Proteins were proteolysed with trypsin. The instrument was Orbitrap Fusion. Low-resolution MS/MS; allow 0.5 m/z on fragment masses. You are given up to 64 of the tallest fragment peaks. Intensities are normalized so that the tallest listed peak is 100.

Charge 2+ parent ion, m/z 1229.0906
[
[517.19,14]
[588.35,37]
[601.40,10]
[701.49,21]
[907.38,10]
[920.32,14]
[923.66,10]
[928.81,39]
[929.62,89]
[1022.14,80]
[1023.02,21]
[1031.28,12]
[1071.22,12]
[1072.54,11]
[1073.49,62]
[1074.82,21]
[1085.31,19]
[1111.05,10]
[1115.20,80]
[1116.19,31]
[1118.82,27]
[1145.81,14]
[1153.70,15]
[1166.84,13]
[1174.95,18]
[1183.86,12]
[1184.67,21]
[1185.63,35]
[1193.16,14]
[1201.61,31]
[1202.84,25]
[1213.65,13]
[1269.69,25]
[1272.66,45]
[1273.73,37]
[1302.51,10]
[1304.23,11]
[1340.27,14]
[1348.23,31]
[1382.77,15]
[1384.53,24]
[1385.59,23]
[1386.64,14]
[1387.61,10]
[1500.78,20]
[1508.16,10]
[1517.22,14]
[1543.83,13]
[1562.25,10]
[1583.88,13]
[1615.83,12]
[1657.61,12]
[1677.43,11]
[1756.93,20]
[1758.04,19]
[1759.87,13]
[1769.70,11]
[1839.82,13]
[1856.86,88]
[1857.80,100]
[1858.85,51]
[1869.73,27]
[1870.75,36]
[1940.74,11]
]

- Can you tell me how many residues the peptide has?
  Number of residues: 23.

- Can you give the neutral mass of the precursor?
  With 1.00728 as the proton mass, (m/z − 1.00728) × 2 = 2456.167 Da.

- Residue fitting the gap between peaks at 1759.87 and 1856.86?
  The spacing comes out at 96.99. That corresponds to proline (P), residue mass 97.05.

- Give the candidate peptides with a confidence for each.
  VEWWPSGDDIAQGTDVIAAGDVR (0.99)

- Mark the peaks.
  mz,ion
517.19,y5
588.35,y6
601.40,b4 or y12^2
701.49,y7
928.81,y19^2
1022.14,y20^2
1072.54,b9
1073.49,y11
1115.20,y21^2
1184.67,y12-NH3
1185.63,b10
1201.61,y12
1272.66,y13
1273.73,y13 M+1
1384.53,b12
1500.78,y15
1615.83,y16
1657.61,b15
1756.93,b16
1758.04,b16 M+1
1759.87,y18
1839.82,y19-NH3
1856.86,y19
1857.80,y19 M+1
1869.73,b17
1870.75,b17 M+1
1940.74,b18

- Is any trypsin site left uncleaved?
  No missed sites.

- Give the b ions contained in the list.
  b9, b10, b12, b15, b16, b17 and b18.